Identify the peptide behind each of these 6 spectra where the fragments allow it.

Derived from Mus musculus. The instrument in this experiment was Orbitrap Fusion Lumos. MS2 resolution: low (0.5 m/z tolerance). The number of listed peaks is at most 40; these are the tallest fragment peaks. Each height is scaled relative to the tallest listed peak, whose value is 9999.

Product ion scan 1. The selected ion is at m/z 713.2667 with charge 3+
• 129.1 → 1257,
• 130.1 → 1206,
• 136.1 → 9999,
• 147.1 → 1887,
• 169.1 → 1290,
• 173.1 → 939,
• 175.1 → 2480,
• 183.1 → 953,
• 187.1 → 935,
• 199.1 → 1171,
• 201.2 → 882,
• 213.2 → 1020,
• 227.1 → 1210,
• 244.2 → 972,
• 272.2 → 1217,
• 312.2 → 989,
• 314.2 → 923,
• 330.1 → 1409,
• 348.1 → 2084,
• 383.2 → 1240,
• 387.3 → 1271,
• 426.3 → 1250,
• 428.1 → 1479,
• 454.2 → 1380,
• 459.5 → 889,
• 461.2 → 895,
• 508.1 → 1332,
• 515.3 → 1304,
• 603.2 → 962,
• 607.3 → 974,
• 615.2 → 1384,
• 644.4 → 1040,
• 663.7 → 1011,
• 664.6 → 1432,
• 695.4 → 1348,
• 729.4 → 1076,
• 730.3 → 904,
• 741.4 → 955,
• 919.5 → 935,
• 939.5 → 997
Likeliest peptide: unassigned

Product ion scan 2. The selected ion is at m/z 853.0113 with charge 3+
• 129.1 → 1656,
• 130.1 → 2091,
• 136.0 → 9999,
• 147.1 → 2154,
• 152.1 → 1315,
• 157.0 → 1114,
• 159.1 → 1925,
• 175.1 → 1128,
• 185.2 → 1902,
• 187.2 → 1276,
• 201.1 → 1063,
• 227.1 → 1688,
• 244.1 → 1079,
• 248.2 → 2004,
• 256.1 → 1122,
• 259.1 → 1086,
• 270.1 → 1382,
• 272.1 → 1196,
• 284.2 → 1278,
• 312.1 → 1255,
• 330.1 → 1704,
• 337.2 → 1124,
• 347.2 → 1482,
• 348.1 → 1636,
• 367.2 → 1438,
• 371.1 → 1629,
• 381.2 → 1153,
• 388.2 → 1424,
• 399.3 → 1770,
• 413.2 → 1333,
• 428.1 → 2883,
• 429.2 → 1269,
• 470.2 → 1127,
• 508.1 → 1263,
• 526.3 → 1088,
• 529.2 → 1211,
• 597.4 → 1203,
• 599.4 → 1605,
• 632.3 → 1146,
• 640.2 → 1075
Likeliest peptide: unidentified

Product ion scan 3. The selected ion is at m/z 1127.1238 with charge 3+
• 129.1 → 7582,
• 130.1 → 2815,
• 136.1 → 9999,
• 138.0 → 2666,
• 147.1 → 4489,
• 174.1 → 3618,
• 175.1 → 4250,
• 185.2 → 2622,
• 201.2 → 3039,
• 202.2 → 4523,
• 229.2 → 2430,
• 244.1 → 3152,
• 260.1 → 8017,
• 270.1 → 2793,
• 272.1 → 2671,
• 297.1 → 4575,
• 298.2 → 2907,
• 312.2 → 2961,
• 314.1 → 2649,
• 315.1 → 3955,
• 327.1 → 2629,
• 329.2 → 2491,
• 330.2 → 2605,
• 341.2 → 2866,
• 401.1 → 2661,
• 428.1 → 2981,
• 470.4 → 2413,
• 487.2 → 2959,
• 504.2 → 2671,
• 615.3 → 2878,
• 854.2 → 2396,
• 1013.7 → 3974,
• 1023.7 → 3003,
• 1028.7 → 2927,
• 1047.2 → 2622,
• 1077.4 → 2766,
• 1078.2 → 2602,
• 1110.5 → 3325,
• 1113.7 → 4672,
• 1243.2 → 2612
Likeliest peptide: unassigned

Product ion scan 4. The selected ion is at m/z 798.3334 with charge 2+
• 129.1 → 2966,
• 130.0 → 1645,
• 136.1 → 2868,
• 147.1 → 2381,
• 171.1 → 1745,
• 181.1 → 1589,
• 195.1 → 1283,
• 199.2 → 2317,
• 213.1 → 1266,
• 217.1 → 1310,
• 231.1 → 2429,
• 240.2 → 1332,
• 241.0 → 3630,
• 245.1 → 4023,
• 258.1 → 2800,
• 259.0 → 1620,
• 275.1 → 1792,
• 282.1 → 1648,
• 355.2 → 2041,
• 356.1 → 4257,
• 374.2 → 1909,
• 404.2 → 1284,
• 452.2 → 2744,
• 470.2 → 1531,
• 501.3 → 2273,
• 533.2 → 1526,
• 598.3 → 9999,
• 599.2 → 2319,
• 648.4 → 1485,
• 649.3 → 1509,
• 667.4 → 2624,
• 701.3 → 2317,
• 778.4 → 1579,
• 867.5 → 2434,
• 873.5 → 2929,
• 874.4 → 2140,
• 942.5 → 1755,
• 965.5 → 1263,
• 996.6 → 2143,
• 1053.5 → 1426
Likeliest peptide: PTTQQS(ph)PQDEQEK 0.95
Interpreted peaks: 129.1 y1-H2O | 873.5 y7 | 258.1 y2-H2O | 147.1 y1 | 199.2 b2 | 942.5 y8-H3PO4 | 171.1 a2 | 282.1 b3-H2O | 181.1 b2-H2O | 533.2 y4 | 648.4 y5 | 404.2 y3 | 965.5 b9-H3PO4

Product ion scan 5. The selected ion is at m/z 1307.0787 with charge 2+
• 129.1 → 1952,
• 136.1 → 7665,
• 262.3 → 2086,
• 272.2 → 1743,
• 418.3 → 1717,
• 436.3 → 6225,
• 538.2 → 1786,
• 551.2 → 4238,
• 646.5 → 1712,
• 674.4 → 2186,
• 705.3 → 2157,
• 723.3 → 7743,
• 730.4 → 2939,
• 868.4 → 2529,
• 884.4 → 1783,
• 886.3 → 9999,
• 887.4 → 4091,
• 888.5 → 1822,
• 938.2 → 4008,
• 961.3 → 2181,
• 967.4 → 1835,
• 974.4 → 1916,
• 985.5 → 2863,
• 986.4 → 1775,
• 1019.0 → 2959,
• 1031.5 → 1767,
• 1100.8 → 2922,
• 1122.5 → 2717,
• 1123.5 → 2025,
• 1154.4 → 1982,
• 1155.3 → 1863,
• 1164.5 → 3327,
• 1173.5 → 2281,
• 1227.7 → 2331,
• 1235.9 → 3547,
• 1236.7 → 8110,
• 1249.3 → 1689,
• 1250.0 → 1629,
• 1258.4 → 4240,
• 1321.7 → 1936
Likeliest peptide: unknown

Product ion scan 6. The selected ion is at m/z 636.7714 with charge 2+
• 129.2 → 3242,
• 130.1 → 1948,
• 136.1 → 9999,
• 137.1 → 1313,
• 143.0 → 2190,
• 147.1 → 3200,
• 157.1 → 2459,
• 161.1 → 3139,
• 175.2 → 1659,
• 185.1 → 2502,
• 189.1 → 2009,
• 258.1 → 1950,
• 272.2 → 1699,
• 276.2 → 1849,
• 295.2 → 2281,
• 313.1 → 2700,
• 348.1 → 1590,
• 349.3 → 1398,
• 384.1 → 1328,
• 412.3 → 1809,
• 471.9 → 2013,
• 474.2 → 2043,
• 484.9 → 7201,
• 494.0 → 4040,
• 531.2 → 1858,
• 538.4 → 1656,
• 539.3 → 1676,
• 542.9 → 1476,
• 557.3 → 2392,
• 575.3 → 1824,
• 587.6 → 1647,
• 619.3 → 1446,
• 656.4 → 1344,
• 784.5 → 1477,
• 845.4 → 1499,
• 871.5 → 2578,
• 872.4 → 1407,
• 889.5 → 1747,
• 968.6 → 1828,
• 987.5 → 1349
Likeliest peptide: STPSQVTS(ph)EEK 0.80; STPSQVT(ph)SEEK 0.15
Too few site-determining ions to place the modification firmly.
Interpreted peaks for the leading candidate: 494.0 y9-H3PO4++ or y8++ | 129.2 y1-H2O | 147.1 y1 | 161.1 a2 | 474.2 y4-H3PO4 | 189.1 b2 | 258.1 a3 or y2-H2O | 276.2 y2 | 575.3 y5-H3PO4 | 889.5 y8-H3PO4 | 542.9 y9++ | 987.5 y8